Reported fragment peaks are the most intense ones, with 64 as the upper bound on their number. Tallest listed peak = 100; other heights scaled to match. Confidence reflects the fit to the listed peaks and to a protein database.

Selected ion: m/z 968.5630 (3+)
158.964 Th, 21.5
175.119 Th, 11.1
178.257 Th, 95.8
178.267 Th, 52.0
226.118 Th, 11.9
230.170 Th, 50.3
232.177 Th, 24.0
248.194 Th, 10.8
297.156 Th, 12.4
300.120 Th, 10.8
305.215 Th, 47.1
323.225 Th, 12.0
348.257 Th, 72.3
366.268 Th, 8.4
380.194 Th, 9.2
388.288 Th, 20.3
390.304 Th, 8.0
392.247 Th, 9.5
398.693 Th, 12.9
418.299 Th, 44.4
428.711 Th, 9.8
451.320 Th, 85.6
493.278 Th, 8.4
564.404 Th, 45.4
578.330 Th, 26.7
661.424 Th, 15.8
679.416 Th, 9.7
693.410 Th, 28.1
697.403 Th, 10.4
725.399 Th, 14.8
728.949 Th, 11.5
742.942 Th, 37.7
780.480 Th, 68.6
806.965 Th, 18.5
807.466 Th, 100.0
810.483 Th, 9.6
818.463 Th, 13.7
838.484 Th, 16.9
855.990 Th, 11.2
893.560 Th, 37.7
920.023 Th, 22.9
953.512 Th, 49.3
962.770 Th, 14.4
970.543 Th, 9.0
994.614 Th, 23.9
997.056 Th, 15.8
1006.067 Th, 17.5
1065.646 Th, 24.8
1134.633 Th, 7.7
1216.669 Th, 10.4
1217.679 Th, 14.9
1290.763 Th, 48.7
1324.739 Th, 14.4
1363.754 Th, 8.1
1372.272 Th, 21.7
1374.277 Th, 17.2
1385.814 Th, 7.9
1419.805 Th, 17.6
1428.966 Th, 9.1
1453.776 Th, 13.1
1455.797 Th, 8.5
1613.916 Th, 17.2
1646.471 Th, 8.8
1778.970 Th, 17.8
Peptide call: [TMTpro]-LC[Carbamidomethyl]FLDK[TMTpro]VEPQATISEIK[TMTpro] (99%)
Formula: C113[13C]21H222N24[15N]6O37S; Calculated monoisotopic mass: 2902.6660 Da; Precursor mass error: +0.4 ppm; Matched intensity: 57%; Bonds covered: 15 of 16; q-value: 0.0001; Protein's organism: Mus musculus; Measured neutral mass: 2902.667 Da; Order not shown by the fragments: S14-E15
Peak identities: y1 +K[TMTpro] 451.32, y2 +I 564.40, y4 +SE 780.48, y5 +I 893.56, y6 +T 994.61, y7 +A 1065.65, y9 +PQ 1290.76, y10 +E 1419.81, b1 +[TMTpro]-L 418.30, b2 +C[Carbamidomethyl] 578.33, b3 +F 725.40, b4 +L 838.48, b5 +D 953.51, b6 +K[TMTpro] 1385.81, b6++ 693.41, b7++ +V 742.94, b8 +E 1613.92, b8++ 807.47, b9++ +P 855.99, b10++ +Q 920.02, b12++ +AT 1006.07, b12-H2O++ 997.06, a1 390.30, a3 697.40, a4 810.48, internal PQ 226.12, internal PQA 297.16, internal LDK[TMTpro] 661.42, intact tag 305.22

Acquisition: The sample originates from Mus musculus. The sample: material: heart. Proteolysis: trypsin. The fragmentation method was HCD, and the measurements were made on Orbitrap Fusion Lumos.